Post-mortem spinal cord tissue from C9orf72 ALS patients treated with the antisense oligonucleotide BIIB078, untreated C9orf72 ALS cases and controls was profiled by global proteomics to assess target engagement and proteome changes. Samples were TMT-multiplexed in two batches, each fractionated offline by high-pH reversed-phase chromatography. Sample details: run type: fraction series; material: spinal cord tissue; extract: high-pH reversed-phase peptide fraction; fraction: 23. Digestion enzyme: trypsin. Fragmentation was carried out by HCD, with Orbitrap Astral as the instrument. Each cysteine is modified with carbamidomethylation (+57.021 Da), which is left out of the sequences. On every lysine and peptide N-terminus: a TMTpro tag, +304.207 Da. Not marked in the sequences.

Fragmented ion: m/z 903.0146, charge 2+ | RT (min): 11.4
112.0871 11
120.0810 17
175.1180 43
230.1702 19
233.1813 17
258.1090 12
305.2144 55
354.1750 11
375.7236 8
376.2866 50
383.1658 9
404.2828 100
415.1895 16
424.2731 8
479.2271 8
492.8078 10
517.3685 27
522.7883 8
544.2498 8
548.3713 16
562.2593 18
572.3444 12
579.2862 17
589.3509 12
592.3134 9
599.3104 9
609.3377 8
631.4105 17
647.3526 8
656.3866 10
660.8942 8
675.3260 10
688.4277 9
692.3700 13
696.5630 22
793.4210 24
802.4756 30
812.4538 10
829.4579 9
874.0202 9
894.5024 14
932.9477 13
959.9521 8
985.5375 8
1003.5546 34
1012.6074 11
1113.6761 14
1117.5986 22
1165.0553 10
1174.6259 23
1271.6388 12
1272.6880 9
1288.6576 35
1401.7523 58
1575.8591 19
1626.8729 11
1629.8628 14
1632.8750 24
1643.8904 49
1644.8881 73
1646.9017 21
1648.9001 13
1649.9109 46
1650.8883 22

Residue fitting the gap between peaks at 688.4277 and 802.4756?
Measured gap 114.0479 versus residue mass 114.0429: a match to asparagine (N).

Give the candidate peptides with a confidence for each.
VINGNPITIFQER (99%)

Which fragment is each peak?
  112.0871 R-NH3 immonium
  120.0810 F immonium
  175.1180 y1
  258.1090 internal-QE
  305.2144 whole tag
  376.2866 a1
  383.1658 internal-NGNP
  404.2828 b1
  415.1895 y3-NH3
  517.3685 b2
  562.2593 y4-NH3
  572.3444 internal-PITIF
  579.2862 y4
  631.4105 b3
  688.4277 b4
  692.3700 y5
  793.4210 y6
  802.4756 b5
  894.5024 prec-NH3^2+
  985.5375 y8-H2O
  1003.5546 y8
  1012.6074 b7
  1113.6761 b8
  1117.5986 y9
  1174.6259 y10
  1271.6388 y11-NH3
  1288.6576 y11
  1401.7523 y12

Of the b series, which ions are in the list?
b1, b2, b3, b4, b5, b7 and b8.